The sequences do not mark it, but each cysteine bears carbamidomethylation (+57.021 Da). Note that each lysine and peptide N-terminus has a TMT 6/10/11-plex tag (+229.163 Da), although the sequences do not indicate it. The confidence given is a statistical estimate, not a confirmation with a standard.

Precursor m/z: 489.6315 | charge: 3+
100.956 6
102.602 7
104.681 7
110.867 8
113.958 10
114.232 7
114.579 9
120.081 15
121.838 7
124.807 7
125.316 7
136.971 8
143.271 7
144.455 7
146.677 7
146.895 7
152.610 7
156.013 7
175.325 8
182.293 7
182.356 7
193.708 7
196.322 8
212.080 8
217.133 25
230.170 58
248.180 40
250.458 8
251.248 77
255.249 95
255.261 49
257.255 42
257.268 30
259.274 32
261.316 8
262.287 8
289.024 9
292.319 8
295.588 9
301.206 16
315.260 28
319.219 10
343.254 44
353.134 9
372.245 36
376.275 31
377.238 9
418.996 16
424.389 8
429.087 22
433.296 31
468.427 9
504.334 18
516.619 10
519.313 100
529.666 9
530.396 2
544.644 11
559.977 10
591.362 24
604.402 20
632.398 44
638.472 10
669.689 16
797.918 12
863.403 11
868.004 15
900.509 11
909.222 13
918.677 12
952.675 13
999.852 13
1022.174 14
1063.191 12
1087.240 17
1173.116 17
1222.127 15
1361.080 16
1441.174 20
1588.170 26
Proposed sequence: AAFLPFSAGK
Match confidence: favoured, 65%
Alternatives: AAFIPFSAGK [outside chance, 30%]
The sequence fits with Ile and with Leu.
Observed mass: 1465.873 Da
Ion assignments under the best match: immonium F at 120.08; intact tag at 230.17; b_1 at 301.21; b_2 at 372.25; y_1 at 376.28; y_2 at 433.30; y_3 at 504.33; b_3 at 519.31; y_4 at 591.36; a_4 at 604.40; b_4 at 632.40

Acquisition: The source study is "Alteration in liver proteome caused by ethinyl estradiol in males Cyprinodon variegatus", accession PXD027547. The sample analysed here came from Cyprinodon variegatus. Experimental condition: run type: fraction series; material: liver; sex: male; TMT mix: 5 ethinyl estradiol 100 ng/L pools and 5 solvent control (DMSO) pools; time: 7 days exposure. Digestion protease: trypsin. Recorded on LTQ Orbitrap Elite.